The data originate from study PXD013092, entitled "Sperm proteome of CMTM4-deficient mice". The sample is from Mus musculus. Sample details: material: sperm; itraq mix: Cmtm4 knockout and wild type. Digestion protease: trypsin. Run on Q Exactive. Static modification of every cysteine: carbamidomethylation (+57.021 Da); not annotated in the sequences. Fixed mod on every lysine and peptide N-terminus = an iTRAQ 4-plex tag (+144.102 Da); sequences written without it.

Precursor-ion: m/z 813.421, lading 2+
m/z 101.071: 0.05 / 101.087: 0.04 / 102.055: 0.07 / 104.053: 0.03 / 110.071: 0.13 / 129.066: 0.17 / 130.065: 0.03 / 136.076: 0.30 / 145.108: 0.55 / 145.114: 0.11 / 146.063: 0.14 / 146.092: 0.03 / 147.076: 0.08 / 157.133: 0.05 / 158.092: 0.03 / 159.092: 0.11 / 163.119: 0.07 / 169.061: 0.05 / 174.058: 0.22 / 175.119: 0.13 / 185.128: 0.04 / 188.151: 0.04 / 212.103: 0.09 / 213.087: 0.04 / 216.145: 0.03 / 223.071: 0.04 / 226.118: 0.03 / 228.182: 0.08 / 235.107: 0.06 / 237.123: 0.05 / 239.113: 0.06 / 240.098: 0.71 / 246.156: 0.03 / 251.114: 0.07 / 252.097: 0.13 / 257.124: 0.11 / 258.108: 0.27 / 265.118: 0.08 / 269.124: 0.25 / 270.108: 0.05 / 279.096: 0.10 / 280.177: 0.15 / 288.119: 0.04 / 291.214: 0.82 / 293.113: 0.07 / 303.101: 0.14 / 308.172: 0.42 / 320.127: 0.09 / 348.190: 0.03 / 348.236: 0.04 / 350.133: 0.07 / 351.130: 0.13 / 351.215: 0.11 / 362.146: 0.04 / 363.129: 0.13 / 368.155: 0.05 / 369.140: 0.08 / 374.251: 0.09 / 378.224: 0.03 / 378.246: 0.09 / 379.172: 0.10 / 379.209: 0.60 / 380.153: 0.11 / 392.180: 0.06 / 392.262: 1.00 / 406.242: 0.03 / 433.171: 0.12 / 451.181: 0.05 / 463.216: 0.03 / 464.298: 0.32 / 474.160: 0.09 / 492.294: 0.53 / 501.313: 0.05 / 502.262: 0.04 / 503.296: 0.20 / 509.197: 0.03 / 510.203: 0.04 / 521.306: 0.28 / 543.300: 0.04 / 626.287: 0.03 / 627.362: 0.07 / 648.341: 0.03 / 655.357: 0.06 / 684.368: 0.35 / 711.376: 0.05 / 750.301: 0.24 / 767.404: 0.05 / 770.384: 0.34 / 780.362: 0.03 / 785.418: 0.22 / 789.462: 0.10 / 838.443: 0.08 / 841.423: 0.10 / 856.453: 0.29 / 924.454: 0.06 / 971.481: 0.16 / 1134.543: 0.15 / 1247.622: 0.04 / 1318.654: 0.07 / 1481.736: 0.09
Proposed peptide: YALYDATYETK, 99%
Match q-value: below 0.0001 | Neutral mass: 1624.827 Da
Fragment ions: 291.214 = y1 | 392.262 = y2 | 521.306 = y3 | 684.368 = y4 | 785.418 = y5 | 856.453 = y6 | 971.481 = y7 | 1134.543 = y8 | 1247.622 = y9 | 1318.654 = y10 | 308.172 = b1 | 379.209 = b2 | 492.294 = b3 | 655.357 = b4 | 770.384 = b5 | 841.423 = b6 | 374.251 = y2-18 | 503.296 = y3-18 | 767.404 = y5-18 | 838.443 = y6-18 | 924.454 = b7-18 | 280.177 = a1 | 351.215 = a2 | 464.298 = a3 | 627.362 = a4 | 157.133 = internal AL-28 | 185.128 = internal AL | 237.123 = internal TY-28 | 265.118 = internal TY | 270.108 = internal DAT-18 | 279.096 = internal YD | 288.119 = internal DAT | 293.113 = internal YE | 348.190 = internal ALY | 350.133 = internal YDA | 392.180 = internal LYD | 451.181 = internal YDAT | 463.216 = internal ALYD | 102.055 = imm(E) | 136.076 = imm(Y) | 145.108 = cleaved tag